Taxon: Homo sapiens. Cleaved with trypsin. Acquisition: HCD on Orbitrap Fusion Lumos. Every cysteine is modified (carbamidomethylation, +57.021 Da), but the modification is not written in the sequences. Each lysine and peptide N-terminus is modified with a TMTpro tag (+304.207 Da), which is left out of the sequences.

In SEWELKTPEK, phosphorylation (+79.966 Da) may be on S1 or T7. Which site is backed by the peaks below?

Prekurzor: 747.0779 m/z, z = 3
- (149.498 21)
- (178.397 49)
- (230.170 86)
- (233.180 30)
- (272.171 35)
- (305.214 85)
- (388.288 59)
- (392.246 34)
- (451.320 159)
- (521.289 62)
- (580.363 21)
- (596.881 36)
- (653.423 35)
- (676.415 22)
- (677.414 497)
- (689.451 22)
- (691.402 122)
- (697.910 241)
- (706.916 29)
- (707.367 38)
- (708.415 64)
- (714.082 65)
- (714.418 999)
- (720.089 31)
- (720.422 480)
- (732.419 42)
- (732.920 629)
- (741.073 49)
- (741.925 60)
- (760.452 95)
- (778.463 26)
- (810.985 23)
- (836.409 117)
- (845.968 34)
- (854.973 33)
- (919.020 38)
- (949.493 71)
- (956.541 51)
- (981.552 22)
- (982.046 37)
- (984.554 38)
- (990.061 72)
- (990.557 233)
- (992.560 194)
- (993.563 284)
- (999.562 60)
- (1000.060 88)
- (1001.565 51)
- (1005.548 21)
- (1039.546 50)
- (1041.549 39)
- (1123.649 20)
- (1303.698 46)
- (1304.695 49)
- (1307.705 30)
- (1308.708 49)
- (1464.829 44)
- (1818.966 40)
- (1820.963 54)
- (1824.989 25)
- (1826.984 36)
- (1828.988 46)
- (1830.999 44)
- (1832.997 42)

The signal assigned to b6++ at 691.402, b4 at 836.409 and b5 at 949.493 is compatible with T7 and not with S1. Site: T7. Peptide: SEWELKT[+79.9663]PEK.

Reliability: almost certain, 99%
Fragment assignments: 451.320: y1; 580.363: y2; 677.414: y3; 392.246: b1; 521.289: b2; 707.367: b3; 836.409: b4; 949.493: b5; 691.402: b6++; 760.452: y4-H3PO4; 596.881: y5-H3PO4++; 653.423: y6-H3PO4++; 810.985: y8-H3PO4++; 1464.829: b7-H3PO4; 732.920: b7-H3PO4++; 845.968: b9-H3PO4++; 714.418: prec-H3PO4+++; 741.073: prec-H2O+++; 305.214: cleaved tag